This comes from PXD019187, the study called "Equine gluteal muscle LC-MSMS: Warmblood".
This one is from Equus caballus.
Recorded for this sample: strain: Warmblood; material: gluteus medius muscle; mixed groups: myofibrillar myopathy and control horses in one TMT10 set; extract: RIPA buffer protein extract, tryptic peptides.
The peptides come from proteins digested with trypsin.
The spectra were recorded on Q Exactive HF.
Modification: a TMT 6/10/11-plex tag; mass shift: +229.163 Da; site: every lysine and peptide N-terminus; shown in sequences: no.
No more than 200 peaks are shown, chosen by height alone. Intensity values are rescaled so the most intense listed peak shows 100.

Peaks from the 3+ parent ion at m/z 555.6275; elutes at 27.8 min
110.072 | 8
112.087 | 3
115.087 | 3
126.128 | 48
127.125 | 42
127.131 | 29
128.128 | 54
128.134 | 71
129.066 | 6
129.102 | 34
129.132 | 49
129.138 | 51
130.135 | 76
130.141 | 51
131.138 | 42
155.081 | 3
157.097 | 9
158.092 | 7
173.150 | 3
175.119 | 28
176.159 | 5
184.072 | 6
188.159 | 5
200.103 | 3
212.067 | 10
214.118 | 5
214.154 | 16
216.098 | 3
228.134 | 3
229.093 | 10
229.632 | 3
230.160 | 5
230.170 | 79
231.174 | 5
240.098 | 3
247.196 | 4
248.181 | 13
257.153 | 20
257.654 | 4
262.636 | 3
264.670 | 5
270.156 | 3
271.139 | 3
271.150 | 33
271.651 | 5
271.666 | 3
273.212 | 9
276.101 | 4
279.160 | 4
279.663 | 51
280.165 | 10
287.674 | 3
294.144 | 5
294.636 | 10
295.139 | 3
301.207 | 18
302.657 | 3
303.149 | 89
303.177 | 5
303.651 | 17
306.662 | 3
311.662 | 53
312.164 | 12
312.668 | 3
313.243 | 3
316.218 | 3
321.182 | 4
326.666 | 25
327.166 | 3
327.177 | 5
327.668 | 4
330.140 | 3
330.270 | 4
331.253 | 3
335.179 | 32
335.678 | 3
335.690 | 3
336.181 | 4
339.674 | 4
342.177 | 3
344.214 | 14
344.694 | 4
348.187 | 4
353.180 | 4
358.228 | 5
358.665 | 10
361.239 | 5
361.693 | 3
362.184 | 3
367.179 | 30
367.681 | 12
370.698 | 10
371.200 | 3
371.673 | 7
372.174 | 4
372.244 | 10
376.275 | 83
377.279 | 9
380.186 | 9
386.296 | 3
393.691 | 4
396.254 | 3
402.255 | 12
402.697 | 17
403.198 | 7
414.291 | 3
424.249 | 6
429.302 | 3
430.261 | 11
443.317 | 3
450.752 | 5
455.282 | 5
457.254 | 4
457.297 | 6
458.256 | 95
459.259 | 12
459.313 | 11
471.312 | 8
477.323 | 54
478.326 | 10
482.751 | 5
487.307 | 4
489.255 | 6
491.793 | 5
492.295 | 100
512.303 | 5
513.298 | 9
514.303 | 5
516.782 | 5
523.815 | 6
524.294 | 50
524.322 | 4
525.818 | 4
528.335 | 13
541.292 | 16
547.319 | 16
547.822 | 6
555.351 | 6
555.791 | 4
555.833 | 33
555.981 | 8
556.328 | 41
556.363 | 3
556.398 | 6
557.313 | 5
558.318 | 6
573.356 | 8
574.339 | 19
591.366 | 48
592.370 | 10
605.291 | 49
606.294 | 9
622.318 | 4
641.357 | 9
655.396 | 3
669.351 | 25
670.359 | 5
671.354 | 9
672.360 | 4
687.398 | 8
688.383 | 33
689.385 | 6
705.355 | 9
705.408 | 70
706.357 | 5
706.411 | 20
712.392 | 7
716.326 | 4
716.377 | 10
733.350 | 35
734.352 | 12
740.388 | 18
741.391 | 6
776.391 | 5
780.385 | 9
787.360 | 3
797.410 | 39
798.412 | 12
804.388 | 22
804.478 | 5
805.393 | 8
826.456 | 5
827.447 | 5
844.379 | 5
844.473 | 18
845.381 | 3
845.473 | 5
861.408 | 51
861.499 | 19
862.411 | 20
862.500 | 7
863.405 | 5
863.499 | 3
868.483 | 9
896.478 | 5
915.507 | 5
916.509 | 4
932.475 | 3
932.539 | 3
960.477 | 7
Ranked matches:
1) NNM(ox)QAGVNNTK, probability 0.99
Modifications: oxidation on M3 | Chemical formula: C62[13C]8H119N19[15N]2O23S | Calculated monoisotopic mass: 1663.8717 Da | From protein: NADH dehydrogenase [ubiquinone] iron-sulfur protein 4, mitochondrial (NDUFS4, A0A9L0RV07) | Species: Equus caballus
Peak assignments: reporter ion 126.128, reporter ion 127.125, reporter ion 127.131, reporter ion 128.128, reporter ion 128.134, reporter ion 129.132, reporter ion 129.138, reporter ion 130.135, reporter ion 130.141, reporter ion 131.138, internal AGV 228.134, y(2)-H2O²⁺ 230.160, whole tag 230.170, whole tag isotope 231.174, internal GVN 271.139, y(3)-NH3²⁺ 287.674, a(1) 316.218, internal NNT 330.140, internal AGVN 342.177, b(1) 344.214, y(4)-NH3²⁺ 344.694, y(1) 376.275, y(1) isotope 377.279, a(2) 430.261, b(2) 458.256, b(2) isotope 459.259, y(2)-H2O 459.313, y(2) 477.323, y(2) isotope 478.326, b(3)-CH4SO 541.292, y(3)-H2O 573.356, y(3)-NH3 574.339, y(3) 591.366, y(3) isotope 592.370, b(3) 605.291, b(3) isotope 606.294, b(4)-CH4SO 669.351, b(4)-CH4SO isotope 670.359, y(4)-H2O 687.398, y(4)-NH3 688.383, y(4)-NH3 isotope 689.385, a(4) 705.355, y(4) 705.408, a(4) isotope 706.357, y(4) isotope 706.411, b(4)-NH3 716.326, b(4) 733.350, b(4) isotope 734.352, b(5)-CH4SO 740.388, b(5)-CH4SO isotope 741.391, a(5) 776.391, b(5)-NH3 787.360, b(6)-CH4SO 797.410, b(6)-CH4SO isotope 798.412, b(5) 804.388, y(5) 804.478, b(5) isotope 805.393, b(6)-NH3 844.379, y(6)-NH3 844.473, b(6)-NH3 isotope 845.381, y(6)-NH3 isotope 845.473, b(6) 861.408, y(6) 861.499, b(6) isotope 862.411, y(6) isotope 862.500, y(6) 2nd isotope 863.499, b(7)-CH4SO 896.478, y(7)-NH3 915.507, y(7)-NH3 isotope 916.509, y(7) 932.539, b(7) 960.477